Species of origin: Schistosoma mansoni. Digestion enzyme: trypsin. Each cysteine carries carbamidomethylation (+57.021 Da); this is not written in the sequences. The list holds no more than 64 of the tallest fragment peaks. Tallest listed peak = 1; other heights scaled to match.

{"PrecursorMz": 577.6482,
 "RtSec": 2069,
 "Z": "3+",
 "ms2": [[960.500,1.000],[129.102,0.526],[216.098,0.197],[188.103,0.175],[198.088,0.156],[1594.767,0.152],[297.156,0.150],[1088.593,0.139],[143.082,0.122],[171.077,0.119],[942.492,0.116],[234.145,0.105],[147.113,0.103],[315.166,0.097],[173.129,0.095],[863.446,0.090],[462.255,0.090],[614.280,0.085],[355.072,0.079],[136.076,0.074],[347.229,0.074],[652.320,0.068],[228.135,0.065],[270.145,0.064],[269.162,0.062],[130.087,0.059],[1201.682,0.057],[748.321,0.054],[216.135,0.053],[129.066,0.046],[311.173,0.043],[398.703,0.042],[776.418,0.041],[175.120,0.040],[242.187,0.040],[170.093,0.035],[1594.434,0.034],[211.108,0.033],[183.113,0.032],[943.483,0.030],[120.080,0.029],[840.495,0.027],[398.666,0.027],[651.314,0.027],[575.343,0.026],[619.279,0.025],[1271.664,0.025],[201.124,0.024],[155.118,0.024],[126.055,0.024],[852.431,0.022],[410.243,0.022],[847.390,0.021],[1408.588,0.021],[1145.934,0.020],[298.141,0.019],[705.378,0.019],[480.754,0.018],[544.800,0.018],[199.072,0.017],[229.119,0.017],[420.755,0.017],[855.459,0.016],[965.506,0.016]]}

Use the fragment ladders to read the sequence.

The precursor, m/z 577.6482 with charge state 3+, has neutral mass 1729.923 Da.

y ladder as read from the C-terminus, with water plus a proton (19.018) as the base:
y1 147.113: +128.095 = K
y2 234.145: +87.032 = S
y3 347.229: +113.084 = L/I
y4 462.255: +115.026 = D
y5 575.343: +113.088 = L/I
y7 776.418: +201.075 = a gap that may be N + S (this step gives no order)
y8 863.446: +87.028 = S
y9 960.500: +97.054 = P
y10 1088.593: +128.093 = K
y11 1201.682: +113.089 = L/I
How far from the last y ion to MH+? 529.25 = a gap, left open

For the b series, read from the N-terminus and start from a proton (1.007):
b2 216.098: +215.091 = a gap that may be N + T, or Q + S (this step gives no order)
b3 315.166: +99.068 = V

Between the cleavages of b 315.166 and y 1201.682, by the precursor mass: 215.09 = a gap that may be N + T, or Q + S (this step gives no order)

These steps get as far as [215.091]V[215.09]LKPS[201.075]LDLSK, leaving the gaps open. Leu and Ile weigh the same, so both are written L.

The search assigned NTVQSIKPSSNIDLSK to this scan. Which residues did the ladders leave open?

Gap 215.091 -> NT (215.091)
Gap 215.09 -> QS (215.091)
Gap 201.075 -> SN (201.075)
Peptide mass: 1729.921 Da (calculated).

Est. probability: 99%
Explained peaks: 129.10 [y1-H2O], 130.09 [y1-NH3], 147.11 [y1], 173.13 [TV-CO internal], 183.11 [TV-H2O internal], 188.10 [a2], 198.09 [b2-H2O], 199.07 [b2-NH3], 201.12 [TV internal], 216.10 [b2], 216.14 [y2-H2O], 228.14 [VQ internal], 229.12 [ID internal], 234.15 [y2], 242.19 [IK internal], 297.16 [b3-H2O], 298.14 [b3-NH3], 315.17 [b3], 347.23 [y3], 462.26 [y4], 480.75 [y9++], 544.80 [y10++], 575.34 [y5], 614.28 [PSSNID internal], 776.42 [y7], 863.45 [y8], 942.49 [y9-H2O], 960.50 [y9], 1088.59 [y10], 1201.68 [y11]